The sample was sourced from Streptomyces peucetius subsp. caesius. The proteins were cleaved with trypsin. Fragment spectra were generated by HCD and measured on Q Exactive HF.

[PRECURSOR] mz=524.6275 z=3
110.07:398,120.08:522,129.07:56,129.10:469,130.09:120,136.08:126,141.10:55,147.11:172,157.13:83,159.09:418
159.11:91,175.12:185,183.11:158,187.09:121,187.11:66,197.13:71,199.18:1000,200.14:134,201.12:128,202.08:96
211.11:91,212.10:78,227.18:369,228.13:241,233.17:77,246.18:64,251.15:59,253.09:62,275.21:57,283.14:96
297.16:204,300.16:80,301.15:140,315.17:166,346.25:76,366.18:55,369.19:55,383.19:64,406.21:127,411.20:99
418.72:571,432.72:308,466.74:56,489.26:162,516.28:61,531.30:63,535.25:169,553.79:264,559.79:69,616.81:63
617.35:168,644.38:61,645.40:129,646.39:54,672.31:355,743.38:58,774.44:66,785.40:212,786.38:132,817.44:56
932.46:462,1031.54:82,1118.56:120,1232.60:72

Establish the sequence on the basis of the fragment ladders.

The neutral mass is 1570.861 Da for the 3+ precursor at m/z 524.6275.

y-ion ladder, read starting at the C-terminus, from H2O plus a proton (19.018):
y1 147.11: +128.09 = K
y2 246.18: +99.07 = V
y3 406.21: +160.03 = C(+57.02)
y4 535.25: +129.04 = E
y5 672.31: +137.06 = H
y6 785.40: +113.09 = L/I
y7 932.46: +147.06 = F
y8 1031.54: +99.08 = V
y9 1118.56: +87.02 = S
y10 1232.60: +114.04 = N
Going from the last y ion to the whole peptide (MH+): 339.27 = a gap, not read here

These steps get as far as [339.27 Da]NSVFLHEC[Carbamidomethyl]VK, leaving the gaps open. Any L could be I.

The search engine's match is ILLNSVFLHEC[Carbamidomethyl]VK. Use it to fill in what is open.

The gap of 339.27 is ILL, calculated 339.252.
Peptide mass: 1570.854 Da (calculated).

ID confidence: almost certain, 99%
Fragment assignments: imm(H) 110.07, imm(F) 120.08, y1-H2O 129.10, y1-NH3 130.09, y1 147.11, internal SV-CO 159.11, internal SV 187.11, a2 199.18, internal LN-CO 200.14, internal NS 202.08, b2 227.18, internal LN 228.13, y2 246.18, internal LH 251.15, internal NSV-H2O 283.14, internal LNS-H2O 297.16, internal NSV 301.15, internal LNS 315.17, y3 406.21, y7^2 466.74, y4 535.25, y9^2 559.79, y10^2 616.81, y5 672.31, y6 785.40, y7 932.46, y8 1031.54, y9 1118.56, y10 1232.60